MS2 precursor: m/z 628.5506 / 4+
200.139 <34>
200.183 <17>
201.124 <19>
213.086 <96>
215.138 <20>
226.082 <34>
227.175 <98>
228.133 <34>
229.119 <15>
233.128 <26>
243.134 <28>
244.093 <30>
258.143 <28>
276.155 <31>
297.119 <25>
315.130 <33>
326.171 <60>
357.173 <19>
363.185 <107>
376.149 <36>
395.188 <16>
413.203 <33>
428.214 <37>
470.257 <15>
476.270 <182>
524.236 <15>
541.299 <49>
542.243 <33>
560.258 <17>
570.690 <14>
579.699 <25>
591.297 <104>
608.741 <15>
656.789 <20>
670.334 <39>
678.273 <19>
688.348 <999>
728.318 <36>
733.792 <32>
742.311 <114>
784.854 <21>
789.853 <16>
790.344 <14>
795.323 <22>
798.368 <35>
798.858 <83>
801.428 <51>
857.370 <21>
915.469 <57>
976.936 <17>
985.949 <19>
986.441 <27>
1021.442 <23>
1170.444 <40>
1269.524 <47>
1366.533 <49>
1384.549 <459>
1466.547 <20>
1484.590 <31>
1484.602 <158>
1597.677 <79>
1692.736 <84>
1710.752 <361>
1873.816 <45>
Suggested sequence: IIENAPYDSVEDVLNIPDLSEK, carrying a calcium ion in place of two protons (+37.947 Da) at an undetermined site
Probability: 90%
Could also be: -
Precursor neutral mass: 2510.173 Da
Marked peaks: 200.14 [int LN-28], 201.12 [int LS], 213.09 [int PD], 215.14 [int IE-28], 226.08 [int EN-18], 227.18 [b2], 228.13 [int LN], 229.12 [int DL], 243.13 [int IE], 244.09 [int EN], 258.14 [y2-18], 276.16 [y2], 297.12 [int ENA-18], 315.13 [int ENA], 326.17 [int IPD], 357.17 [int IEN], 363.19 [y3], 376.15 [int PYD], 413.20 [int PDLS], 428.21 [int IENA], 470.26 [b4], 476.27 [y4], 541.30 [b5], 542.24 [int PDLSE], 591.30 [y5], 670.33 [y6-18], 688.35 [y6], 789.85 [y14-17^2], 798.37 [y14^2], 915.47 [y8], 976.94 [y17-18^2], 985.95 [y17^2], 986.44 [b9-17], 1269.52 [b11], 1366.53 [b12-18], 1384.55 [b12], 1692.74 [b15-18], 1710.75 [b15], 1873.82 [y16]

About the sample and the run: Organisms in this study: Synechococcus sp. and Picosynechococcus sp. PCC 7002. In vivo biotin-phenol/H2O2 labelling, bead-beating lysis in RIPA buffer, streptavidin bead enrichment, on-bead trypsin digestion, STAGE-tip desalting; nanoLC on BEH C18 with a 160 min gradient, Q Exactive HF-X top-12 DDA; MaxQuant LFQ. Sample conditions: strain: PCC 7002; material: cells; medium: A+ medium, 37 °C, continuous light; treatment: biotin-phenol 2.5 mM 30 min then H2O2 10 mM 1 min (APEX2 labelling); extract: streptavidin enrichment of biotinylated proteins, on-bead trypsin digest. For digestion, trypsin was used. Recorded on Q Exactive HF-X. Multiply charged fragments may be listed at their singly charged m/z, since the data were charge-deconvoluted.